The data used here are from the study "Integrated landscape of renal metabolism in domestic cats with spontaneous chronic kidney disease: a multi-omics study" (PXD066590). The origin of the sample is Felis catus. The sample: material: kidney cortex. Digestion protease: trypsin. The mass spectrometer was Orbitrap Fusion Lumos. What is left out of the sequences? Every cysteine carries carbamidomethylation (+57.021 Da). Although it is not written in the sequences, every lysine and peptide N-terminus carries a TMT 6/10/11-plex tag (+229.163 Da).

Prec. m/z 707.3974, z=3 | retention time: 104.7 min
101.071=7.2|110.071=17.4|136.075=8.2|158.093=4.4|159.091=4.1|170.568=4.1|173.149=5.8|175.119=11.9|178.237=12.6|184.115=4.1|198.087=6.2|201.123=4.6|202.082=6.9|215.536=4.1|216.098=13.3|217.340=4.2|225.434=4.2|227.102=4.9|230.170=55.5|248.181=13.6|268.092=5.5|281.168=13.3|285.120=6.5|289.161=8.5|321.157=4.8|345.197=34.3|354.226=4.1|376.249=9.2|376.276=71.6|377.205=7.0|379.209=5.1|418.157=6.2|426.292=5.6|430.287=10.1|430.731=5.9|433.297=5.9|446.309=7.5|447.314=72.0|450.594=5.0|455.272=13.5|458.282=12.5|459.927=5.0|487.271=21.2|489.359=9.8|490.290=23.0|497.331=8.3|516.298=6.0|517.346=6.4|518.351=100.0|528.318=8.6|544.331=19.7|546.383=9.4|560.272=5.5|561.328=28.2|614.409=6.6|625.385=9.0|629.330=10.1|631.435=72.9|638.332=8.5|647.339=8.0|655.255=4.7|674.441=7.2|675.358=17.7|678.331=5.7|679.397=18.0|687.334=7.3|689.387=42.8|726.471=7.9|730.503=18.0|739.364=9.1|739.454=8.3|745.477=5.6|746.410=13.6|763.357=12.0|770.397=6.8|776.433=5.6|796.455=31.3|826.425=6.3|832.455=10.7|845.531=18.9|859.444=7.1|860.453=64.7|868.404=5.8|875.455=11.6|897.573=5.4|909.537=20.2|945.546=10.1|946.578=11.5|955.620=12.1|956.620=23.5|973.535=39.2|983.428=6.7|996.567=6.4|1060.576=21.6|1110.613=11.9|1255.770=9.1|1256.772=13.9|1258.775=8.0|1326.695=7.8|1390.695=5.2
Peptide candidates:
1. M[Oxidation]IAQGNLSNTDVLAAK (very high)
Calculated monoisotopic mass: 2119.1713 Da
Bond coverage: 15 of 15
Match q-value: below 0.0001
Fragment matches: 518.351 = y3, 631.435 = y4, 447.314 = y2, 376.276 = y1, 860.453 = b6, 230.170 = cleaved tag, 689.387 = b4, 973.535 = b7, 796.455 = b6-CH4SO, 561.328 = b3, 490.290 = b2, 1060.576 = b8, 909.537 = b7-CH4SO, 845.531 = y6, 730.503 = y5, 746.410 = b5, 216.098 = int(NT), 1110.613 = b9-CH4SO, 946.578 = y7, 832.455 = a6, 945.546 = a7, 430.287 = y2-NH3, 625.385 = b4-CH4SO, 497.331 = b3-CH4SO, 1326.695 = b11-CH4SO, 101.071 = imm. Q, 377.205 = b1, 202.082 = int(SN), 614.409 = y4-NH3, 996.567 = b8-CH4SO, 418.157 = int(SNTD), 198.087 = int(NT-H2O), 426.292 = b2-CH4SO, 1390.695 = b11, 201.123 = int(LS)